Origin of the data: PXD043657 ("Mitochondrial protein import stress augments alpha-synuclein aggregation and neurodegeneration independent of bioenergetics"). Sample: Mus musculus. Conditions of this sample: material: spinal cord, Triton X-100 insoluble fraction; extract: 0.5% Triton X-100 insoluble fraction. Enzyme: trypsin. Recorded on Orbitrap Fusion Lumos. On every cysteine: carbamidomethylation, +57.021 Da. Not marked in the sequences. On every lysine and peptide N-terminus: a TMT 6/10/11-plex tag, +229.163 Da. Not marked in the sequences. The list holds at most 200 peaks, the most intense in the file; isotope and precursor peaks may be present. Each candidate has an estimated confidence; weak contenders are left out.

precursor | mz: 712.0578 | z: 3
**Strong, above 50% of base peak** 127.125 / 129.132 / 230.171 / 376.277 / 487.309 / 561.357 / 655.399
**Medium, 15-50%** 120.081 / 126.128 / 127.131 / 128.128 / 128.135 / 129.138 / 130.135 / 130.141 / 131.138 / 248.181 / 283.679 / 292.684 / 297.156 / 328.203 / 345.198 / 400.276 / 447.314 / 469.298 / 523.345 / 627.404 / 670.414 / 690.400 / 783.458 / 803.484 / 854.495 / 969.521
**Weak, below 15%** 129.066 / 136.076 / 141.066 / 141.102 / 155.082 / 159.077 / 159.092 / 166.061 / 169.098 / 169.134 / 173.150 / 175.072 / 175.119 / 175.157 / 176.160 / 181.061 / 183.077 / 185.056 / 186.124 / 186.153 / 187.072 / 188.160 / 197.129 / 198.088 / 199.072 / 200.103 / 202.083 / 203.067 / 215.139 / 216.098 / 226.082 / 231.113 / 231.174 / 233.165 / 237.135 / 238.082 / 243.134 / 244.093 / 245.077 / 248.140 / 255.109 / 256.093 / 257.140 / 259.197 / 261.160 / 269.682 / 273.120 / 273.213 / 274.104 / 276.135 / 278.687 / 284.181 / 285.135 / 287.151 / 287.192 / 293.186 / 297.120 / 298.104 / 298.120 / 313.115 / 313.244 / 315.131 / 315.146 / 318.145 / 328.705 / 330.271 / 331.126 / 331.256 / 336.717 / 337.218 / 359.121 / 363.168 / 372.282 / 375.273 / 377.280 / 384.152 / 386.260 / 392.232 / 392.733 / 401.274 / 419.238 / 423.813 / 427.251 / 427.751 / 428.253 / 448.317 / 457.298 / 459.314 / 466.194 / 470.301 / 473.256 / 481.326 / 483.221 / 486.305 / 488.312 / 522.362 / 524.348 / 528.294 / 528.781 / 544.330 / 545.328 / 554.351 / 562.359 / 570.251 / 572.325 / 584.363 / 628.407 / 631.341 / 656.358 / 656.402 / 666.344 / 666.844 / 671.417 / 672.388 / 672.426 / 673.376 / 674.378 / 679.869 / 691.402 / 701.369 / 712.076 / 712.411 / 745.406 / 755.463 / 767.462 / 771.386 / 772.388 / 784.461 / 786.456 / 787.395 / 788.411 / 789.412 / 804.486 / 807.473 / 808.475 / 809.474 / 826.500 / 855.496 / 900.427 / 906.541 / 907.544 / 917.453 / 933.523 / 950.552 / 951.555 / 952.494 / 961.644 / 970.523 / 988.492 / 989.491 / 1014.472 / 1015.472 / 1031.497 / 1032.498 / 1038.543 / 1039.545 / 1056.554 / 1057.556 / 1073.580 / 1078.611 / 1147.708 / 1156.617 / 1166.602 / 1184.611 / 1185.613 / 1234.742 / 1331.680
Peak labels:
  120.081 immonium F
  126.128 reporter ion
  127.125 reporter ion
  127.131 reporter ion
  128.128 reporter ion
  128.135 reporter ion
  129.132 reporter ion
  129.138 reporter ion
  130.135 reporter ion
  130.141 reporter ion
  131.138 reporter ion
  141.102 int(PA-CO)
  159.077 int(AD-CO)
  169.098 int(PA)
  175.072 int(DS-CO)
  185.056 int(DS-H2O)
  187.072 int(AD)
  198.088 int(SQ-H2O)
  200.103 int(AQ)
  203.067 int(DS)
  215.139 int(LE-CO)
  216.098 int(SQ)
  226.082 int(EN-H2O)
  230.171 tag ion
  231.174 tag ion M+1
  233.165 int(FL-CO)
  243.134 int(LE)
  244.093 int(EN)
  248.140 int(QF-CO)
  256.093 int(ADS-H2O)
  259.197 a1+
  261.160 int(FL)
  274.104 int(ADS)
  276.135 int(QF)
  287.192 b1+
  297.156 int(PAQ)
  313.115 int(DSQ-H2O)
  315.131 int(QAD)
  331.126 int(DSQ)
  363.168 int(SQF)
  372.282 a2+
  376.277 y1+
  377.280 y1+ M+1
  400.276 b2+
  447.314 y2+
  448.317 y2+ M+1
  459.314 a3+
  469.298 b3-H2O+
  470.301 b3-H2O+ M+1
  483.221 int(PAQAD)
  487.309 b3+
  488.312 b3+ M+1
  544.330 y3-NH3+
  561.357 y3+
  562.359 y3+ M+1
  570.251 int(PAQADS)
  584.363 b4+
  627.404 a5+
  628.407 a5+ M+1
  655.399 b5+
  656.402 b5+ M+1
  672.388 y4-H2O+
  673.376 y4-NH3+
  674.378 y4-NH3+ M+1
  690.400 y4+
  691.402 y4+ M+1
  755.463 a6+
  783.458 b6+
  784.461 b6+ M+1
  786.456 y5-NH3+
  803.484 y5+
  804.486 y5+ M+1
  826.500 a7+
  854.495 b7+
  855.496 b7+ M+1
  933.523 y6-NH3+
  950.552 y6+
  951.555 y6+ M+1
  952.494 b8-NH3+
  969.521 b8+
  970.523 b8+ M+1
  1038.543 b9-H2O+
  1039.545 b9-H2O+ M+1
  1056.554 b9+
  1057.556 b9+ M+1
  1078.611 y7+
  1156.617 a10+
  1166.602 b10-H2O+
  1184.611 b10+
  1185.613 b10+ M+1
  1331.680 b11+
Hits:
1. GLSPAQADSQFLENAK (99%)
Mods: only the fixed ones
Calculated monoisotopic mass: 2133.1472 Da
Mass error: +2.1 ppm
Intensity explained: 75%
Protein: Band 4.1-like protein 2 (Epb41l2, O70318)
Taxon: Mus musculus
Observed mass: 2133.152 Da